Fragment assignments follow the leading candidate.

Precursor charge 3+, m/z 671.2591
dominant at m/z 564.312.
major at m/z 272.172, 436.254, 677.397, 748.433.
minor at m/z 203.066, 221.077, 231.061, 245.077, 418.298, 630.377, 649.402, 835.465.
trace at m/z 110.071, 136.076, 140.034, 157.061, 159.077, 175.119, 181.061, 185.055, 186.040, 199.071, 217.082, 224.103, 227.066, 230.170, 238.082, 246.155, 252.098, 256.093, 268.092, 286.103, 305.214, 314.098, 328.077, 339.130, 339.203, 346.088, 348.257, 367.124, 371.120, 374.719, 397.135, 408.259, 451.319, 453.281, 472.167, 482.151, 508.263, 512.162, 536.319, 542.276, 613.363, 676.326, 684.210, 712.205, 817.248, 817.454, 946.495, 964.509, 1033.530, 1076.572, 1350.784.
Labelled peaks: internal-AS = 159.08; internal-SE-H2O = 199.07; y2-H2O = 203.07; internal-SE = 217.08; y2 = 221.08; internal-DE-H2O = 227.07; internal-DD = 231.06; internal-DE = 245.08; whole tag = 305.21; internal-DDD = 346.09; a1 = 408.26; b1 = 436.25; a2 = 536.32; b2 = 564.31; a3 = 649.40; b3 = 677.40; b4 = 748.43; b5-H2O = 817.45; b5 = 835.47; b6-H2O = 946.50; b6 = 964.51; b7-H3PO4 = 1033.53
First choice: (+304.21)-MQLASES(+79.97)ADDDDEDS
Certainty: 98%
Also possible: nothing close
PTMs: a TMTpro tag on the N-terminus and phosphorylation on S7 | Precursor error: -0.9 ppm | Intensity explained: 62% | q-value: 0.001 | Measured neutral mass: 2010.755 Da

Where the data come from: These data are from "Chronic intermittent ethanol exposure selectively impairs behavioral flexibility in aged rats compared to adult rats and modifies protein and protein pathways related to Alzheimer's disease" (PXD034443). The sample material stems from Rattus norvegicus. Sample conditions: material: hippocampus; time: young adult (8 weeks old at start); extract: phosphopeptide enrichment; tmt mix: ethanol gavage and water gavage rats; fraction: 3. The proteins had been digested by trypsin. The measurements were made on Q Exactive HF.